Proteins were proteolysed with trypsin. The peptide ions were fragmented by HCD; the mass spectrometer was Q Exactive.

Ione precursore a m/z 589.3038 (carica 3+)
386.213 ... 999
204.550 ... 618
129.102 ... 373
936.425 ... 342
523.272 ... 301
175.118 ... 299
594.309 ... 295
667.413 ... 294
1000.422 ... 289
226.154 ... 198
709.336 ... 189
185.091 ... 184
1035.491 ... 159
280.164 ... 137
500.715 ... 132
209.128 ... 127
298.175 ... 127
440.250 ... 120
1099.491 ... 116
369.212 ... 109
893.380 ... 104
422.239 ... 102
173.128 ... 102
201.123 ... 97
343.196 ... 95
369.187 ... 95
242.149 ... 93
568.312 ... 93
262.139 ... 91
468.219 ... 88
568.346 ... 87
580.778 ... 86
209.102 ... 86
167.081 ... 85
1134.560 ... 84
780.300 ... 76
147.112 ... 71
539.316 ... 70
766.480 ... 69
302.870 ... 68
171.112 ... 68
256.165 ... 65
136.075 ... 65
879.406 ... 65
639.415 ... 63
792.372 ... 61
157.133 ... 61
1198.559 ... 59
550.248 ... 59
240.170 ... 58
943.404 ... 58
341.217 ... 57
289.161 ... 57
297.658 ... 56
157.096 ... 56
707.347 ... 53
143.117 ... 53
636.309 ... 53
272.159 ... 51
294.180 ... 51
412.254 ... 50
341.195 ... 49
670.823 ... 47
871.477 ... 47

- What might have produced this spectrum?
  KPSIAAVVGSM[Oxidation]DAHPNR (0.99)

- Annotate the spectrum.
  143.12 is int AV-CO, 157.10 is b3++, 167.08 is int PS-H2O, 171.11 is int AV, 173.13 is int SI-CO, 175.12 is y1, 185.09 is int PS, 201.12 is int SI, 209.10 is int AH, 209.13 is b2-NH3, 226.15 is b2, 242.15 is int AAV, 256.17 is int IAA, 262.14 is y4++, 272.16 is int SIA, 280.16 is int PSI-H2O, 289.16 is y2, 297.66 is y5++, 298.18 is int PSI, 341.22 is int AAVV, 343.20 is int SIAA, 369.19 is y3-NH3, 369.21 is int PSIA, 386.21 is y3, 412.25 is b9++, 440.25 is int PSIAA, 500.72 is y9++, 523.27 is y4, 539.32 is int PSIAAV, 550.25 is y10++, 568.35 is b6, 594.31 is y5, 639.42 is a7, 667.41 is b7, 670.82 is y13++, 709.34 is y6, 766.48 is b8, 792.37 is y7-CH4SO, 879.41 is y8-CH4SO, 936.43 is y9-CH4SO, 943.40 is y8, 1000.42 is y9, 1035.49 is y10-CH4SO, 1099.49 is y10, 1134.56 is y11-CH4SO, 1198.56 is y11

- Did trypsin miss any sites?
  No site was missed.

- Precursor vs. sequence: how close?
  The theoretical m/z is 589.3053, which gives an error of -2.6 ppm.

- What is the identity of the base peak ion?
  It is y3 at m/z 386.213: the last 3 residues (PNR), charge 1+.

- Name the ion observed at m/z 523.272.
  Peak m/z 523.272 -> y4: the last 4 residues (HPNR), charge 1+.